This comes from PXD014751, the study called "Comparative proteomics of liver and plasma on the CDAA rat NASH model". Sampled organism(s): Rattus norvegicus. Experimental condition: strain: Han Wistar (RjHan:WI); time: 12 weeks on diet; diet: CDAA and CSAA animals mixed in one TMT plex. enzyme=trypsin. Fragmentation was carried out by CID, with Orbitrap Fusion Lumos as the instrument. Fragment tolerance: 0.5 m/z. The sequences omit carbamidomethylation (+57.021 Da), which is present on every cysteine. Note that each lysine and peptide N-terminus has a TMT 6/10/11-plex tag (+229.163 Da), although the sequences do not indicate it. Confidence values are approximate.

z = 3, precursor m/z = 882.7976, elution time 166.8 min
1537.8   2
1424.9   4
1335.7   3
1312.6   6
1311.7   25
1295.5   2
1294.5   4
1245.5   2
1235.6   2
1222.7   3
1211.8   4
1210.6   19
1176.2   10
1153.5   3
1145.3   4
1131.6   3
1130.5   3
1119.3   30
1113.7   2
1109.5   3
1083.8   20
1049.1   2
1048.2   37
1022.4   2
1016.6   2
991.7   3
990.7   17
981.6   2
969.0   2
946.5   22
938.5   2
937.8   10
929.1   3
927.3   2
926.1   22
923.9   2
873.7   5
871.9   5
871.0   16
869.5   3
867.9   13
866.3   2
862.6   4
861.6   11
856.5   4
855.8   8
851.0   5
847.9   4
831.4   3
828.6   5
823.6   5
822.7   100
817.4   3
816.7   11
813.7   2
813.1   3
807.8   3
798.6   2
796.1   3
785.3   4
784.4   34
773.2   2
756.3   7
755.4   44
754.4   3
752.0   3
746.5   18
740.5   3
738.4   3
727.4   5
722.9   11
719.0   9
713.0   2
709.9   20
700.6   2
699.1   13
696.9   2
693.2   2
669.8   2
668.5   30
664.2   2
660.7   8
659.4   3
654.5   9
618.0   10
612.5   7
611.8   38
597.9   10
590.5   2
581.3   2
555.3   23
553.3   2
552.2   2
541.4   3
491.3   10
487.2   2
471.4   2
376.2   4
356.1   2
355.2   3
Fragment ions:
552.2  y5
1153.5  y8 +KED
1210.6  y9 +G
1311.7  y10 +T
1424.9  y11 +I
713.0  y11(2+)
1537.8  y12 +L
946.5  y15(2+) +PEQ
1145.3  y18(2+) +LFH
471.4  b2 +QL
755.4  b4 +FH
491.3  b6(2+) +PE
1109.5  b7 +Q
555.3  b7(2+)
1222.7  b8 +L
611.8  b8(2+)
1335.7  b9 +I
668.5  b9(2+)
719.0  b10(2+) +T
926.1  b12(2+) +GK
618.0  b12(3+)
990.7  b13(2+) +E
1048.2  b14(2+) +D
699.1  b14(3+)
1083.8  b15(2+) +A
722.9  b15(3+)
1119.3  b16(2+) +A
746.5  b16(3+)
1176.2  b17(2+) +N
784.4  b17(3+)
822.7  b18(3+) +N
709.9  b10-H2O(2+)
590.5  a3
756.3  b4 isotope
1211.8  y9 isotope
1312.6  y10 isotope
Leading candidate: QLFHPEQLITGKEDAANNY (confidence 99%)
Formula: C113[13C]8H186N28[15N]2O36; Calculated monoisotopic mass: 2645.3855 Da; Precursor error: -5.5 ppm; Share of listed intensity explained: 70%; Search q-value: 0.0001; Neutral mass: 2645.371 Da; Cleavage: one end was not made by the enzyme; Residues the ladder does not order: F3-H4, P5-E6